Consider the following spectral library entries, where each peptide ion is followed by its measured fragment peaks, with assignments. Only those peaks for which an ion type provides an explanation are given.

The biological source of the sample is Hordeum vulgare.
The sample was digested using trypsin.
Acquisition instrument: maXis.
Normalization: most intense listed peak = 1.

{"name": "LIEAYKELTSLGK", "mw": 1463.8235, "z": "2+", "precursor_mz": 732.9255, "ions": {"317.221": [0.440, "y(3)"], "356.220": [1.000, "b(3)"], "404.252": [0.480, "y(4)"], "427.258": [0.887, "b(4)"], "431.214": [0.167, "ELTS internal"], "505.301": [0.411, "y(5)"], "618.390": [0.440, "y(6)"], "747.429": [0.775, "y(7)"], "875.523": [0.646, "y(8)"], "960.540": [0.181, "b(8)"], "1038.589": [0.166, "y(9)"]}}
Certainty: confident

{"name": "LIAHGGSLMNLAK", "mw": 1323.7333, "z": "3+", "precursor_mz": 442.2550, "ions": {"266.125": [0.274, "AHG internal"], "299.173": [0.310, "NLA internal"], "322.189": [0.810, "IAH internal"], "331.235": [0.534, "y(3)"], "359.175": [0.338, "LMN internal"], "428.253": [0.284, "y(4)-NH3"], "435.273": [0.248, "b(4)"], "445.279": [0.757, "y(4)"], "549.315": [0.184, "b(6)"], "576.319": [1.000, "y(5)"], "608.354": [0.202, "a(7)"], "618.338": [0.581, "b(7)-H2O"], "636.351": [0.706, "b(7)"], "731.423": [0.197, "b(8)-H2O"], "749.434": [0.629, "b(8)"], "890.478": [0.477, "y(9)"]}}
Certainty: confident

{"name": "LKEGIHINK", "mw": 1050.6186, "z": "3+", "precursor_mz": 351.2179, "ions": {"261.158": [1.000, "y(2)"], "304.179": [0.223, "y(5)-NH3++"], "364.235": [0.179, "IHI internal"], "365.195": [0.294, "HIN internal"], "374.241": [0.576, "y(3)"], "400.256": [0.299, "a(4)"], "421.260": [0.264, "GIHI internal"], "428.252": [0.218, "b(4)"], "437.218": [0.888, "EGIH internal"], "511.300": [0.615, "y(4)"], "678.400": [0.314, "b(6)"], "681.404": [0.312, "y(6)"], "792.435": [0.189, "y(7)-H2O"], "810.454": [0.342, "y(7)"]}}
Certainty: confident